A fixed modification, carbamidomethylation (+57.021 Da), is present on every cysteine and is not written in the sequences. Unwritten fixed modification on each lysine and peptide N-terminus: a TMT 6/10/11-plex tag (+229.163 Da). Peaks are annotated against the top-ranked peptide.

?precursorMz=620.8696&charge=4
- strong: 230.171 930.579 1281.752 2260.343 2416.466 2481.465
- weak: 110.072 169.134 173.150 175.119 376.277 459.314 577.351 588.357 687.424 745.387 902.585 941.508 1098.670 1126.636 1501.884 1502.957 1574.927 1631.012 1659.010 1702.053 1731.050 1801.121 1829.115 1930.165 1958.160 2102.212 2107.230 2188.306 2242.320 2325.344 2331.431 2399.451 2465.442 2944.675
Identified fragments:
mz,ion
376.277,y1 +K
1659.010,b8
577.351,b9³⁺ +A
1829.115,b10 +V
1958.160,b11 +E
459.314,y2-CH4SO
588.357,y3-CH4SO
687.424,y4-CH4SO
1631.012,a8
1801.121,a10
1930.165,a11
230.171,tag ion
What it could be:
1. IEKEQSKQAVEM[Oxidation]K, 90%
Precursor mass error: +0.1 ppm
Protein match: Heterogeneous nuclear ribonucleoproteins C1/C2 (HNRNPC, P07910)
Organism: Homo sapiens
Observed mass: 2479.449 Da
Order not shown by the fragments: I1-Q8

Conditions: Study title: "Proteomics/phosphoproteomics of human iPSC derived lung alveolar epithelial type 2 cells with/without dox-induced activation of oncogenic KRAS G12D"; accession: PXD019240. This one is from Homo sapiens. Sample conditions: strain: iPSC line with NKX2-1 GFP and SFTPC tdTomato reporters; material: iPSC-derived alveolar epithelial type 2 cells; genotype: doxycycline-inducible KRAS G12D in AAVS1; extract: whole proteome; tmt mix: doxycycline vs vehicle. Proteolysis: trypsin. Instrument = Q Exactive HF-X. Peaks come from MaxQuant's processed lists, in which most multiply charged fragments are given as 1+.